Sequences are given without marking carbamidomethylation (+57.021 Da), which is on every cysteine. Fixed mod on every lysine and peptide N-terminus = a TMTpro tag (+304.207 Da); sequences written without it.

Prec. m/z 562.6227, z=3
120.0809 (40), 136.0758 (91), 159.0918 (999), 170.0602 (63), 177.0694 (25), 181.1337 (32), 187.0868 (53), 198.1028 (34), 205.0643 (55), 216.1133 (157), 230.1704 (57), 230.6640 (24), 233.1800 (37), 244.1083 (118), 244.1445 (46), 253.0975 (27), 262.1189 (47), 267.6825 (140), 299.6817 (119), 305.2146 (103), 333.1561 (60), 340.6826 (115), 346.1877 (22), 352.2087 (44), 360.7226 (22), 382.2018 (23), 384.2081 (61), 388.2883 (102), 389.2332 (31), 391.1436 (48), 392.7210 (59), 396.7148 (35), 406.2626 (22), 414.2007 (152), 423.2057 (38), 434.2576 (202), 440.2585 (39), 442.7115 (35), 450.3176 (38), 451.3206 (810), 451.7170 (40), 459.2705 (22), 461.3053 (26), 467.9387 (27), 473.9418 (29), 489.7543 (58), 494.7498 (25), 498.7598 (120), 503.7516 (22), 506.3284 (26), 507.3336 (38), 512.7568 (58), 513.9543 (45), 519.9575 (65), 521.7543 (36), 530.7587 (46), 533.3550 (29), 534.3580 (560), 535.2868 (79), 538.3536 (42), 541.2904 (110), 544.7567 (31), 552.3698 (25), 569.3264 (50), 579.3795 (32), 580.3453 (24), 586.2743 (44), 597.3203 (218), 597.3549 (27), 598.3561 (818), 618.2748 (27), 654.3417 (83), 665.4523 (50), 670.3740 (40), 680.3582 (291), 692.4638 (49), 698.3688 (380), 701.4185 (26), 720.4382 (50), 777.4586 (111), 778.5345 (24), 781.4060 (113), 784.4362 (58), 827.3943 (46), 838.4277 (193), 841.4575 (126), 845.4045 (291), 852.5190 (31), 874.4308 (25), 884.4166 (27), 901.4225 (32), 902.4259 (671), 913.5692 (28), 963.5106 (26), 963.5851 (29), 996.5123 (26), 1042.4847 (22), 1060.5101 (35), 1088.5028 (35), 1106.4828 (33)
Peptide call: EYTM(+15.99)GWM(+15.99)K
Assignment confidence: firm
PTMs: oxidation on M4 and oxidation on M7; Chemical formula: C63[13C]14H118N12[15N]4O21S2; Calculated mass: 1684.8450 Da; Mass error: +0.8 ppm; Matched intensity: 73%; Cleavages seen: 7 of 7; Protein: NAD-dependent protein deacetylase sirtuin-2 (Sirt2, Q8VDQ8); Organism: Mus musculus; Observed mass: 1684.846 Da
Assigned peaks:
- 159.0918: imm(W)
- 598.3561: y2
- 451.3206: y1
- 902.4259: b5
- 534.3580: y2-64
- 698.3688: b3
- 680.3582: b3-18
- 845.4045: b4
- 597.3203: b2
- 434.2576: b1
- 838.4277: b5-64
- 216.1133: internal GW-28
- 267.6825: y2-64^2
- 841.4575: y4
- 299.6817: y2^2
- 244.1083: internal GW
- 781.4060: b4-64
- 777.4586: y4-64
- 541.2904: parent-64^3
- 305.2146: cleaved tag
- 136.0758: imm(Y)
- 384.2081: y3-17^2
- 392.7210: y3^2
- 784.4362: y3
- 205.0643: internal M(+15.99)G
- 569.3264: a2
- 720.4382: y3-64
- 391.1436: internal M(+15.99)GW
- 827.3943: b4-18
- 670.3740: a3
- 1088.5028: b6
- 1060.5101: a6
- 884.4166: b5-18
- 874.4308: a5
- 177.0694: internal M(+15.99)G-28
- 494.7498: y5^2
- 580.3453: y2-18
- 360.7226: y3-64^2
- 406.2626: a1

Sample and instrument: Sample species: Mus musculus. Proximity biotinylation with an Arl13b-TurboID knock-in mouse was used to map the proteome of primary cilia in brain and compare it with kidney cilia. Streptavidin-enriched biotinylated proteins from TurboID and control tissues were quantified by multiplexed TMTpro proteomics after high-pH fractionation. Conditions of this sample: extract: streptavidin-enriched biotinylated proteins; fraction: fraction 7. The peptides come from proteins digested with trypsin. Fragmentation technique: HCD.